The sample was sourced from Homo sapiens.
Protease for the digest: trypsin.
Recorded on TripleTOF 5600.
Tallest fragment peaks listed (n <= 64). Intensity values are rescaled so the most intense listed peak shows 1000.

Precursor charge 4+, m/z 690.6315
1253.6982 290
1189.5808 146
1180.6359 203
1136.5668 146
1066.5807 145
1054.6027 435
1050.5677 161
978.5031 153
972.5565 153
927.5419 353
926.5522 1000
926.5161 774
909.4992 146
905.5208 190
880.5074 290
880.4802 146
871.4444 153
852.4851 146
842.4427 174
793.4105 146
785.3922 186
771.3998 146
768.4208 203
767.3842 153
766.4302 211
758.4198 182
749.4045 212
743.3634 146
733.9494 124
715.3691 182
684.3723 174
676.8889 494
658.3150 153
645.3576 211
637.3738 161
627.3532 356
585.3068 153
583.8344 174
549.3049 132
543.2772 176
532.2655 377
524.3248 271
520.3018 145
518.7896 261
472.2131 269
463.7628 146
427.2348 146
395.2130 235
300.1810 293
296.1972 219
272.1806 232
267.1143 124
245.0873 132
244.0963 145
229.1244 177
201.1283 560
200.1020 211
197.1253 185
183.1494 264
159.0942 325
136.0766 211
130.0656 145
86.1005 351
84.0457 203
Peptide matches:
1. DIPVVIDADGLWLVAQQPALIHGYR, 60%
Measured neutral mass: 2758.497 Da
Labelled peaks: 84.05 = imm Q-NH3, 136.08 = imm Y, 159.09 = imm W, 201.13 = a2, 244.10 = int ADG, 296.20 = int PVV, 395.21 = y3, 427.23 = int VAQQ, 463.76 = y8^2, 532.27 = y4, 627.35 = y11^2, 645.36 = y5, 676.89 = y12^2, 758.42 = y6, 909.50 = y8-NH3, 926.52 = y8, 1054.60 = y9, 1253.70 = y11